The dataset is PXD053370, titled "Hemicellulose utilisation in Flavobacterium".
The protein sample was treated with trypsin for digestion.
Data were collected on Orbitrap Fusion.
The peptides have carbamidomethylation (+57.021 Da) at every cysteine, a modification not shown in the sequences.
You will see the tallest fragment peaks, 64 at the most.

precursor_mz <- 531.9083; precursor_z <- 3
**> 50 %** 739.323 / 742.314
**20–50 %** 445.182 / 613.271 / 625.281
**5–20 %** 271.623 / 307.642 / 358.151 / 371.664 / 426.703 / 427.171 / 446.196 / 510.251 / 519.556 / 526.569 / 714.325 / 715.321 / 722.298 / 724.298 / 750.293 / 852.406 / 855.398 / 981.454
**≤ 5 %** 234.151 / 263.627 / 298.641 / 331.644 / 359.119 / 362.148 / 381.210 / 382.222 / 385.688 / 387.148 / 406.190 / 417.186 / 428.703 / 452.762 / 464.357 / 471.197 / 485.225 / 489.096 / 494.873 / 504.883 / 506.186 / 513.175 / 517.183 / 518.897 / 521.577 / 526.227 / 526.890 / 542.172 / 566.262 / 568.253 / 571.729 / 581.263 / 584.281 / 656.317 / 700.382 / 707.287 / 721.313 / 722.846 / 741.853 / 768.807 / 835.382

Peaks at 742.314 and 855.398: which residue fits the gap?
The gap comes to 113.084. The residue that fits is leucine or isoleucine (L/I), residue mass 113.084.

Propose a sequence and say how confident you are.
GHYSPAEINDEFSK - very strong, 99%

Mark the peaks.
| m/z | ion |
|---|---|
| 381.21 | y3+ +FSK |
| 510.25 | y4+ +E |
| 625.28 | y5+ +D |
| 739.32 | y6+ +N |
| 852.41 | y7+ +I |
| 426.70 | y7++ |
| 981.45 | y8+ +E |
| 358.15 | b3+ +GHY |
| 445.18 | b4+ +S |
| 271.62 | b5++ +P |
| 613.27 | b6+ +A |
| 742.31 | b7+ +E |
| 371.66 | b7++ |
| 855.40 | b8+ +I |
| 485.23 | b9++ +N |
| 724.30 | b13++ |
| 721.31 | y6-H2O+ |
| 722.30 | y6-NH3+ |
| 835.38 | y7-NH3+ |
| 566.26 | y10-H2O++ |
| 427.17 | b4-H2O+ |
| 417.19 | a4+ |
| 526.23 | prec-NH3+++ |
| 359.12 | internal NDE |
| 506.19 | internal NDEF |